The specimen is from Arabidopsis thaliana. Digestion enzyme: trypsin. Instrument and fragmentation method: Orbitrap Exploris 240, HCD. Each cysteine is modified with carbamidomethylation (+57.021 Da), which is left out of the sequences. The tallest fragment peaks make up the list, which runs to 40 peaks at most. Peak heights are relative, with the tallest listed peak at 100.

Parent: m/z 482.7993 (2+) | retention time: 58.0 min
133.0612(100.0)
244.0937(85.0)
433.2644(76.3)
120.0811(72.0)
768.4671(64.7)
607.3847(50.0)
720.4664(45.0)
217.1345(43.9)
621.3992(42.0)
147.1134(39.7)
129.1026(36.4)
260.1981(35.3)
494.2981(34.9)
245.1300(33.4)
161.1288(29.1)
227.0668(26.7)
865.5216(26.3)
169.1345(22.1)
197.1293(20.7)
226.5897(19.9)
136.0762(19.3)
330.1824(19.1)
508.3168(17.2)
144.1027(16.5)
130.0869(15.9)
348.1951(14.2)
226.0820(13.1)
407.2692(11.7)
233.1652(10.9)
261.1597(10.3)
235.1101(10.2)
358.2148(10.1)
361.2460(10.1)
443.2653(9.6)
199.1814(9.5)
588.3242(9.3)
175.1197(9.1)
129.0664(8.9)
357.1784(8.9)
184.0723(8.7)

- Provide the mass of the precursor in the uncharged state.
  Neutral mass: 963.584 Da; formula: (m/z − 1.00728) × 2.

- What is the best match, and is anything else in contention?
  FPLSLFLK
Probability correct: 0.98

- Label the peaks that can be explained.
  120.0811 → immonium F
607.3847 → y5
720.4664 → y6
217.1345 → a2
147.1134 → y1
129.1026 → y1-H2O
260.1981 → y2
245.1300 → b2
330.1824 → int SLF-H2O
130.0869 → y1-NH3
348.1951 → int SLF
407.2692 → y3
358.2148 → b3

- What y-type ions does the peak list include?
  y1, y2, y3, y5 and y6.

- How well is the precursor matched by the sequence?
  The calculated m/z is 482.7969, so the error is +4.9 ppm.

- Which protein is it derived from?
  E3 ubiquitin-protein ligase RKP (RKP, Q9SIZ8), residues 592 to 599 (other genes whose proteins hold it: 2).